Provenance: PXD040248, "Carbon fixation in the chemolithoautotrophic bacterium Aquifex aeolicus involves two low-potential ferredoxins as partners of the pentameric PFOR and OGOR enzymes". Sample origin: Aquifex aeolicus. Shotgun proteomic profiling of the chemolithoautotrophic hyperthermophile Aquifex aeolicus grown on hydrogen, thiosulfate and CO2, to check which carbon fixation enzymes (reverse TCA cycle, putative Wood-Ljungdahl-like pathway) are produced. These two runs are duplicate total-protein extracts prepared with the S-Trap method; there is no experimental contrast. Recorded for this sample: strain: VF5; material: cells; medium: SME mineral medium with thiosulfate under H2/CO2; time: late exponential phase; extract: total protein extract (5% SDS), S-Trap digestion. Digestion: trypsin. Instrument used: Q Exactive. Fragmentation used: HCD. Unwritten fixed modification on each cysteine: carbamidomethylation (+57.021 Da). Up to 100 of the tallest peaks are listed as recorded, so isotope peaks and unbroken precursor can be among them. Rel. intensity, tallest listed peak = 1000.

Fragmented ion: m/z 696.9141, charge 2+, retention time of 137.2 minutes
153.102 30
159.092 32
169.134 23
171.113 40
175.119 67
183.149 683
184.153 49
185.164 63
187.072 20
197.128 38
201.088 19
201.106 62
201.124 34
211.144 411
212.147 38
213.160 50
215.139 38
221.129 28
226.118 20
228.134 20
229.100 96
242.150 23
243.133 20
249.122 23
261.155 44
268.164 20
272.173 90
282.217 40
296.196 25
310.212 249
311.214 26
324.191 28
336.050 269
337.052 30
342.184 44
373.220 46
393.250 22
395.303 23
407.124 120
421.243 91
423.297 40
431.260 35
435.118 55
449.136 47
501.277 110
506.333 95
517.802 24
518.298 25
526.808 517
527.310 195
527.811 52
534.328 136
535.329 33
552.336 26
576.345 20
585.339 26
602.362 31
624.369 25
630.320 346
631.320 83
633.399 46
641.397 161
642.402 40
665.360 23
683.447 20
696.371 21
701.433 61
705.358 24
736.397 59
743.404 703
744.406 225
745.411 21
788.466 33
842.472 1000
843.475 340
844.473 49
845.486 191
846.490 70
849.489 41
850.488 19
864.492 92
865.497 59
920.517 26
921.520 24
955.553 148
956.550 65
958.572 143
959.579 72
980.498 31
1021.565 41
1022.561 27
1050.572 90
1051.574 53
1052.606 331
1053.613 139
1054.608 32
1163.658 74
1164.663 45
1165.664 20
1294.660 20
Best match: QLVPIVIEQTPR (prob. 99%)
Theoretical neutral mass: 1391.8136 Da | Explained intensity: 70%
Peak annotations:
169.134  internal VP-CO
175.119  y1+
183.149  internal PI-CO
184.153  internal PI-CO isotope
185.164  internal LV-CO
197.128  internal VP
211.144  internal PI
212.147  internal PI isotope
213.160  internal LV
215.139  internal IE-CO
242.150  b2+
243.133  internal IE
272.173  y2+
310.212  internal LVP
311.214  internal LVP isotope
324.191  b3-NH3+
373.220  y3+
421.243  b4-NH3+
423.297  internal LVPI
501.277  y4+
517.802  y9-H2O++
518.298  y9-NH3++
526.808  y9++
527.310  y9++ isotope
527.811  y9++ 2nd isotope
534.328  b5-NH3+
535.329  b5-NH3+ isotope
552.336  internal PIVIE
576.345  y10++
624.369  y11-NH3++
630.320  y5+
631.320  y5+ isotope
633.399  b6-NH3+
743.404  y6+
744.406  y6+ isotope
745.411  y6+ 2nd isotope
842.472  y7+
843.475  y7+ isotope
844.473  y7+ 2nd isotope
955.553  y8+
956.550  y8+ isotope
1052.606  y9+
1053.613  y9+ isotope
1054.608  y9+ 2nd isotope